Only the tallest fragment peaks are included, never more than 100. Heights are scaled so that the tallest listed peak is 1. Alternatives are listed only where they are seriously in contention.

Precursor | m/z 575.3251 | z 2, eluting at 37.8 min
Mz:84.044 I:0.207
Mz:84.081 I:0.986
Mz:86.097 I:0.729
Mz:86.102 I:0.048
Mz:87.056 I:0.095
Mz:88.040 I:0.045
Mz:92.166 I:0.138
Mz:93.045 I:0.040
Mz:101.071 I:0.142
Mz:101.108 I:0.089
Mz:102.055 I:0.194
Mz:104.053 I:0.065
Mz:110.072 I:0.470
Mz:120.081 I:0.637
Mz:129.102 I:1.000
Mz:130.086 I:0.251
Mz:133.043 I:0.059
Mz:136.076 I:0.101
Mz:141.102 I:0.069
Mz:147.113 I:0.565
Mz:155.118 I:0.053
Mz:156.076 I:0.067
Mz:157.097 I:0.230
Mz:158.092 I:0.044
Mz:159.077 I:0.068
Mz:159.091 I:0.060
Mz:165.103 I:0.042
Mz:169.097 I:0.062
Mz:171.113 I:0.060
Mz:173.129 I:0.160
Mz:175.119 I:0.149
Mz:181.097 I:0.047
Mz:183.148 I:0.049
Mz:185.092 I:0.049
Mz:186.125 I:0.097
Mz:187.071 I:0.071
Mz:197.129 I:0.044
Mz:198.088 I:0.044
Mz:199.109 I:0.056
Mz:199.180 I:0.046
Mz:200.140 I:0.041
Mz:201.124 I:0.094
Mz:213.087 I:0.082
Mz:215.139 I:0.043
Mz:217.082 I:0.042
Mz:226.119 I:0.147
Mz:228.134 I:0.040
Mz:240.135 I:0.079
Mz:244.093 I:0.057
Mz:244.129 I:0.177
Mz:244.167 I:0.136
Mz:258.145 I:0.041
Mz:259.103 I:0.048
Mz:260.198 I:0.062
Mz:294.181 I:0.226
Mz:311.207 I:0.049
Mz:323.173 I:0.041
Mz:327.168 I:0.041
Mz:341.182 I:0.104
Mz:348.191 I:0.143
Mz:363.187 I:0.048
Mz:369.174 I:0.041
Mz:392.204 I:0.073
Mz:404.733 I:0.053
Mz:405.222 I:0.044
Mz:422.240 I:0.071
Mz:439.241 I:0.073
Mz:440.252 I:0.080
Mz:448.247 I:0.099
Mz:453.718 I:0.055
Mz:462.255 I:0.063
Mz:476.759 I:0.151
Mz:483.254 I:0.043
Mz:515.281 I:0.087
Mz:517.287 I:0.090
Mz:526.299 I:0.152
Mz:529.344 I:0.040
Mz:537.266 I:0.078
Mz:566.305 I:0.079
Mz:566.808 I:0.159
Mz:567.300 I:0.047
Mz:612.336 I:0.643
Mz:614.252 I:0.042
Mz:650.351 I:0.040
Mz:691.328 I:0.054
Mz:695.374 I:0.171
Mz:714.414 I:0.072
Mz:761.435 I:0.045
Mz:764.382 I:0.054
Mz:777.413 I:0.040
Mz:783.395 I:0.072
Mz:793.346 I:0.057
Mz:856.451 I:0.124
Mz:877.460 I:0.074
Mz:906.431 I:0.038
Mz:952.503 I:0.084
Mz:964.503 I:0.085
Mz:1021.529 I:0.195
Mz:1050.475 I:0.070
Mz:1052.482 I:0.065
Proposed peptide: KGSLNINEFK
ID confidence: high
Mods: none
Chemical formula: C51H84N14O16
Calculated mass: 1148.6190 Da
Intensity explained: 48%
Cleavages seen: 8 of 9
Protein's organism: Mus musculus
Neutral mass: 1148.636 Da
Order not shown by the fragments: N7-E8
Matched peaks: imm E-H2O = 84.044 | imm K-NH3 = 84.081 | imm L/I = 86.097 | imm N = 87.056 | a1 = 101.108 | imm E = 102.055 | imm F = 120.081 | y1-H2O = 129.102 | y1-NH3 = 130.086 | y1 = 147.113 | b2-NH3 = 169.097 | b2 = 186.125 | internal-GSL-H2O = 240.135 | internal-GSL = 258.145 | y2 = 294.181 | y7++ = 439.241 | b5-NH3 = 483.254 | y4 = 537.266 | parent-H2O++ = 566.305 | parent-NH3++ = 566.808 | y5 = 650.351 | y6 = 764.382 | b8 = 856.451 | y8 = 964.503 | y9 = 1021.529

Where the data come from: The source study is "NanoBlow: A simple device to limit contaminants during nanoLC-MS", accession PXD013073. Sampled organism(s): Mus musculus. The sample: material: brain tryptic digest; dose: 100 ng peptide injected. Digestion was done with trypsin. Run on Q Exactive, fragmented with HCD.